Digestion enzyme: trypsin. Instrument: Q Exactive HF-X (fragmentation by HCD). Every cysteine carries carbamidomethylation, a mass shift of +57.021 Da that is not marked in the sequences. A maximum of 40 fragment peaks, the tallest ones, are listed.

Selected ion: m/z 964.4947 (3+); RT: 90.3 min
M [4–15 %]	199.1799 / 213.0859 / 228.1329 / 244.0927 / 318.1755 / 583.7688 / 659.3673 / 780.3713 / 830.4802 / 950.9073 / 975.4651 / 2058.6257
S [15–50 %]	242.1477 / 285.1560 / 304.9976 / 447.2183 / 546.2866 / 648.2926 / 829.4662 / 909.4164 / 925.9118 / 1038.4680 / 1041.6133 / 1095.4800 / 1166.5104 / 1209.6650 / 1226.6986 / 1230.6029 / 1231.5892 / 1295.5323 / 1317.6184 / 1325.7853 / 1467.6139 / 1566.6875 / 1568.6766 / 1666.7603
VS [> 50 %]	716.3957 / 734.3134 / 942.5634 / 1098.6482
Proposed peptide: IIQHCQEEGAEGDVVQGVLLGLVEGNK
Confidence in the match: secure, 99%
Elemental formula: C123H203N35O43S
Calculated monoisotopic mass: 2890.4495 Da
Precursor mass error: +4.4 ppm
Share of listed intensity explained: 80%
Bond coverage: 18 of 26
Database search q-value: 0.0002
Observed mass: 2890.462 Da
Labelled peaks:
- 199.1799: a2
- 228.1329: int(VQ)
- 242.1477: int(IQ)
- 285.1560: int(VQG)
- 318.1755: y3
- 447.2183: y4
- 546.2866: y5
- 583.7688: b10^2
- 648.2926: b11^2
- 659.3673: y6
- 716.3957: y7
- 734.3134: b13^2
- 780.3713: b6
- 829.4662: y8
- 909.4164: b7
- 925.9118: b17^2
- 942.5634: y9
- 975.4651: b18^2
- 1038.4680: b8
- 1041.6133: y10
- 1095.4800: b9
- 1098.6482: y11
- 1166.5104: b10
- 1209.6650: y12-NH3
- 1226.6986: y12
- 1325.7853: y13
- 1467.6139: b13
- 1566.6875: b14